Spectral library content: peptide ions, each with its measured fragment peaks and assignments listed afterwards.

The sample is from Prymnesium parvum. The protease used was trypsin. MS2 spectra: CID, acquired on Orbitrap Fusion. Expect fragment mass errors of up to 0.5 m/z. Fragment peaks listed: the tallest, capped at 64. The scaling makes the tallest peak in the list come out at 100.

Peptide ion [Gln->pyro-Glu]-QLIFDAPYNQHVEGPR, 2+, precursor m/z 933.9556
> 329.3 : 9 y3
> 334.1 : 4
> 338.2 : 8 b3
> 376.2 : 7
> 458.2 : 15 y4
> 483.1 : 5
> 485.3 : 8 b4
> 503.2 : 4
> 506.3 : 19
> 550.3 : 4 y9++
> 557.3 : 17 y5
> 563.2 : 4
> 598.7 : 10 y10++
> 599.0 : 4
> 600.3 : 17 b5
> 607.3 : 10
> 623.9 : 6
> 625.3 : 5
> 625.9 : 4
> 634.3 : 50 y11++
> 671.3 : 10 b6
> 694.4 : 30 y6
> 756.2 : 6
> 760.9 : 4
> 765.3 : 13 y13++
> 798.2 : 4
> 818.4 : 5
> 820.1 : 4
> 822.2 : 5 y14++
> 822.5 : 8 y7
> 879.8 : 4
> 885.3 : 7
> 890.6 : 4
> 901.1 : 4
> 901.9 : 6
> 902.4 : 4
> 906.2 : 5
> 915.3 : 9
> 915.9 : 10
> 924.5 : 6
> 924.9 : 19 precursor-H2O++
> 925.5 : 13
> 936.4 : 7 y8
> 982.5 : 5
> 1023.5 : 6
> 1099.4 : 5
> 1110.6 : 6
> 1147.5 : 12
> 1173.6 : 5 b10
> 1196.6 : 100 y10
> 1197.2 : 12
> 1260.6 : 10
> 1267.7 : 18 y11
> 1270.6 : 6
> 1310.6 : 30 b11
> 1343.6 : 7
> 1361.5 : 13
> 1382.7 : 5 y12
> 1383.7 : 5 y12 isotope
> 1409.7 : 14 b12
> 1496.5 : 6
> 1538.8 : 17 b13
> 1552.8 : 6
> 1618.8 : 4
Est. probability: 0.99

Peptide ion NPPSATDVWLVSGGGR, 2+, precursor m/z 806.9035
> 242.0 : 10
> 327.2 : 17
> 346.2 : 14 y4
> 355.1 : 10
> 432.8 : 8
> 433.3 : 63 y5
> 532.3 : 44 y6
> 554.9 : 14
> 555.3 : 8
> 629.3 : 25
> 645.4 : 34 y7
> 666.3 : 9 b7-NH3
> 684.3 : 15
> 686.3 : 9
> 691.4 : 8 b14++
> 699.3 : 8
> 701.4 : 99 y14++
> 721.5 : 15
> 723.6 : 16
> 724.1 : 64
> 724.7 : 12
> 744.9 : 8
> 747.3 : 13
> 749.9 : 100 y15++
> 756.9 : 11
> 765.4 : 21 b8-NH3
> 774.0 : 13
> 774.3 : 12
> 774.7 : 17
> 777.4 : 9
> 779.0 : 8
> 779.6 : 10
> 782.5 : 16 b8
> 784.8 : 9
> 788.3 : 20
> 788.8 : 17
> 789.4 : 10
> 789.9 : 8
> 794.9 : 12
> 797.0 : 11
> 797.4 : 21
> 797.9 : 95 precursor-H2O++
> 798.4 : 18
> 831.6 : 46 y8
> 887.5 : 8
> 888.2 : 9
> 930.5 : 23 y9
> 951.4 : 9 b9-NH3
> 960.8 : 8
> 968.4 : 9 b9
> 1016.7 : 8
> 1045.8 : 15
> 1064.4 : 15
> 1096.7 : 11
> 1146.6 : 40 y11
> 1163.6 : 14 b11-NH3
> 1180.6 : 20 b11
> 1217.7 : 9 y12
> 1257.6 : 92
> 1258.1 : 8
> 1258.6 : 47
> 1267.8 : 9 b12
> 1304.7 : 9 y13
> 1401.7 : 71 y14
Est. probability: 0.99

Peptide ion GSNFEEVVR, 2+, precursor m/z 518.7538
> 169.2 : 5
> 175.2 : 24 y1
> 181.1 : 4
> 192.1 : 10
> 209.2 : 49
> 233.2 : 20
> 234.1 : 5
> 259.1 : 7 b3
> 261.2 : 14
> 262.2 : 5
> 274.2 : 24 y2
> 288.2 : 16
> 372.2 : 20
> 373.3 : 20 y3
> 375.2 : 5
> 378.2 : 19 a4
> 388.2 : 3 b4-H2O
> 389.1 : 3 b4-NH3
> 406.2 : 29 b4
> 417.3 : 6
> 423.2 : 7
> 446.7 : 38 y7++
> 454.8 : 3
> 483.3 : 20
> 486.3 : 29
> 486.9 : 19
> 490.2 : 4 y8++
> 495.4 : 3
> 500.2 : 9
> 500.8 : 6
> 501.2 : 59
> 502.3 : 38 y4
> 504.2 : 6
> 509.3 : 24
> 509.8 : 97 precursor-H2O++
> 510.2 : 45
> 532.3 : 9
> 535.3 : 9 b5
> 536.4 : 10
> 553.7 : 3
> 614.3 : 5 y5-NH3
> 617.8 : 3
> 619.2 : 4
> 631.4 : 78 y5
> 646.2 : 3 b6-H2O
> 647.3 : 3 b6-NH3
> 661.4 : 11
> 662.3 : 4
> 664.3 : 7 b6
> 665.4 : 27
> 667.4 : 8
> 694.4 : 4
> 745.3 : 4 b7-H2O
> 746.3 : 4
> 763.3 : 15 b7
> 775.4 : 40
> 776.4 : 18
> 778.4 : 35 y6
> 828.5 : 100
> 844.4 : 3 b8-H2O
> 845.4 : 7 b8-NH3
> 862.4 : 22 b8
> 892.5 : 7 y7
> 899.5 : 3
Est. probability: 0.99

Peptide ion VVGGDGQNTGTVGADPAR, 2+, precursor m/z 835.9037
> 256.2 : 13 b3
> 335.2 : 9
> 343.2 : 79 y3
> 356.5 : 14
> 398.0 : 16
> 405.3 : 10
> 409.3 : 12
> 410.0 : 10
> 458.2 : 20 y4
> 529.3 : 14 y5
> 544.3 : 14
> 557.1 : 13
> 586.3 : 69 y6
> 607.3 : 12
> 613.5 : 12 y13-H2O++ or b7
> 622.2 : 16 y13++
> 675.3 : 11
> 683.3 : 10
> 685.3 : 19 y7
> 686.0 : 9
> 689.3 : 17
> 692.3 : 63
> 693.1 : 14
> 708.3 : 15 y15++
> 709.7 : 11
> 727.4 : 18 b8
> 728.4 : 100
> 729.5 : 40
> 736.8 : 24 y16++
> 744.1 : 13
> 771.4 : 24
> 771.7 : 14
> 781.7 : 10
> 786.5 : 29 y8
> 791.4 : 12
> 797.8 : 18
> 803.9 : 12
> 817.3 : 50
> 818.3 : 31
> 826.3 : 32
> 826.8 : 38 precursor-H2O++
> 827.4 : 10
> 843.3 : 44 y9
> 843.6 : 20
> 867.4 : 9 b10-H2O
> 871.2 : 9
> 924.7 : 11
> 942.3 : 23
> 942.6 : 9
> 943.4 : 23
> 944.4 : 30 y10
> 974.4 : 10
> 980.7 : 8
> 1015.4 : 14
> 1058.6 : 39 y11
> 1085.5 : 35 b12
> 1100.6 : 11
> 1177.4 : 9
> 1178.5 : 14
> 1196.4 : 23
> 1207.8 : 8
> 1243.6 : 10 y13
> 1328.7 : 10 b15
> 1496.8 : 16 b17
Est. probability: 0.99

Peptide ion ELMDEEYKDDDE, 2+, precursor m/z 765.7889
> 263.1 : 17 y2
> 356.2 : 26 b3-H2O
> 361.3 : 16
> 374.2 : 21 b3
> 376.2 : 19
> 407.2 : 11
> 439.5 : 14
> 465.2 : 46
> 471.2 : 26 b4-H2O
> 474.1 : 30
> 492.2 : 14
> 493.1 : 33 y4
> 500.2 : 11
> 519.1 : 17
> 520.2 : 12
> 521.2 : 10
> 578.4 : 12
> 591.3 : 14
> 600.1 : 11
> 600.4 : 13 b5-H2O
> 603.3 : 23 y5-H2O
> 618.3 : 13 b5
> 620.3 : 23
> 621.2 : 87 y5
> 638.3 : 12
> 652.5 : 16
> 662.1 : 11
> 674.3 : 17
> 674.6 : 15
> 677.3 : 14
> 692.2 : 21
> 701.4 : 16 y11++
> 711.2 : 16
> 721.5 : 12
> 723.4 : 16
> 729.2 : 44 b6-H2O
> 730.2 : 18 b6-H2O isotope
> 733.4 : 19
> 733.9 : 24
> 738.3 : 16
> 747.4 : 100 b6
> 748.5 : 67
> 753.4 : 17
> 756.3 : 56 precursor-H2O++
> 756.8 : 34
> 757.2 : 10
> 784.2 : 47 y6
> 784.6 : 21
> 801.4 : 13
> 882.7 : 12
> 887.6 : 13
> 892.3 : 33 b7-H2O
> 895.4 : 27 y7-H2O
> 910.4 : 21 b7
> 913.4 : 58 y7
> 1038.5 : 23 b8
> 1042.4 : 23 y8
> 1139.5 : 11 y9-H2O
> 1153.5 : 12 b9
> 1157.4 : 47 y9
> 1268.5 : 16 b10
> 1288.4 : 37 y10
> 1365.5 : 49 b11-H2O
> 1383.5 : 18 b11
Est. probability: 0.99

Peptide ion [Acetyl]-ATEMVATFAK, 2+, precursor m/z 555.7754
> 197.1 : 3 b2-H2O
> 203.2 : 1
> 213.2 : 3
> 215.1 : 4 b2
> 218.2 : 10 y2
> 219.2 : 1
> 231.1 : 2
> 326.1 : 16 b3-H2O
> 327.1 : 2
> 343.8 : 1
> 344.2 : 22 b3
> 345.1 : 3
> 365.2 : 43 y3
> 366.2 : 8 y3 isotope
> 377.1 : 1
> 447.1 : 3 a4
> 448.2 : 2
> 448.7 : 2
> 457.2 : 2 b4-H2O
> 465.8 : 1
> 466.3 : 69 y4
> 467.3 : 15 y4 isotope
> 475.2 : 35 b4
> 475.6 : 2
> 476.2 : 8
> 490.2 : 1
> 490.8 : 1
> 499.3 : 23 y9++
> 499.8 : 12
> 519.3 : 2 y5-H2O
> 537.4 : 54 y5
> 538.3 : 17 y5 isotope
> 539.1 : 1
> 541.4 : 1
> 544.3 : 1
> 546.1 : 1
> 546.4 : 3
> 546.8 : 100 precursor-H2O++
> 547.3 : 71
> 573.2 : 1
> 574.2 : 41 b5
> 575.2 : 11 b5 isotope
> 618.4 : 2
> 636.4 : 41 y6
> 637.4 : 11 y6 isotope
> 643.7 : 1
> 644.2 : 1
> 645.3 : 58 b6
> 646.3 : 16 b6 isotope
> 718.3 : 1
> 745.8 : 3
> 746.4 : 30 b7
> 747.4 : 11 b7 isotope
> 767.4 : 26 y7
> 768.4 : 13 y7 isotope
> 875.4 : 15 b8-H2O
> 876.4 : 6
> 893.4 : 3 b8
> 894.4 : 2 b8 isotope
> 896.5 : 6 y8
> 897.5 : 3 y8 isotope
> 964.4 : 26 b9
> 965.5 : 12 b9 isotope
Est. probability: 0.99